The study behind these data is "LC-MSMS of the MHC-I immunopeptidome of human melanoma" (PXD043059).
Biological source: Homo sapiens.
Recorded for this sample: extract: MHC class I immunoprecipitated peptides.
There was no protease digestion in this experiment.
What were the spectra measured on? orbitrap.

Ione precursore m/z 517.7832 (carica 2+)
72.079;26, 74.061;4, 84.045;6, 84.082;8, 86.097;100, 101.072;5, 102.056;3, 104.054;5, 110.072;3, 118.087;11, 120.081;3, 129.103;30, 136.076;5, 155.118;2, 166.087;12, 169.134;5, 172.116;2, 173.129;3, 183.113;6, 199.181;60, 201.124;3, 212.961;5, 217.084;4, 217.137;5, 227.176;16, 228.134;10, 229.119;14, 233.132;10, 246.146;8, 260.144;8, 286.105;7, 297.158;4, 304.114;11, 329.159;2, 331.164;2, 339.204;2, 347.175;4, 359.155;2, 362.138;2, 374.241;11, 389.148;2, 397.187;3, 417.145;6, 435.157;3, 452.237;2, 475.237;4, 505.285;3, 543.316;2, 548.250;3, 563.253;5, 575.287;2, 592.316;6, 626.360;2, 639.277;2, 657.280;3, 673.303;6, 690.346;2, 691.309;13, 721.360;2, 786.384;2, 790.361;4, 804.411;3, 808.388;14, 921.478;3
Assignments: 118.087 [y1] | 246.146 [y2] | 374.241 [y3] | 505.285 [y4] | 592.316 [y5] | 721.360 [y6] | 808.388 [y7] | 921.478 [y8] | 227.176 [b2] | 228.134 [y2-H2O] | 229.119 [y2-NH3] | 575.287 [y5-NH3] | 452.237 [y8-H2O++] | 199.181 [a2] | 173.129 [internal-LS-CO] | 183.113 [internal-LS-H2O] | 201.124 [internal-LS] | 217.084 [internal-SE] | 260.144 [internal-MK] | 286.105 [internal-SES-H2O] | 304.114 [internal-SES] | 347.175 [internal-SMK] | 435.157 [internal-SESM] | 475.237 [internal-SMKQ] | 72.079 [immonium V] | 84.045 [immonium E-H2O] | 84.082 [immonium K-NH3] | 86.097 [immonium L/I] | 101.072 [immonium Q] | 102.056 [immonium E] | 104.054 [immonium M]
Matches:
1. ILSESMKQV | 99%
Mods: none; Molecular formula: C44H79N11O15S; Calculated mass: 1033.5478 Da; Error: +3.9 ppm; Cleavages seen: 8 of 8; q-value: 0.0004; From protein: Ectopic P granules protein 5 homolog (EPG5, Q9HCE0); Observed mass: 1033.552 Da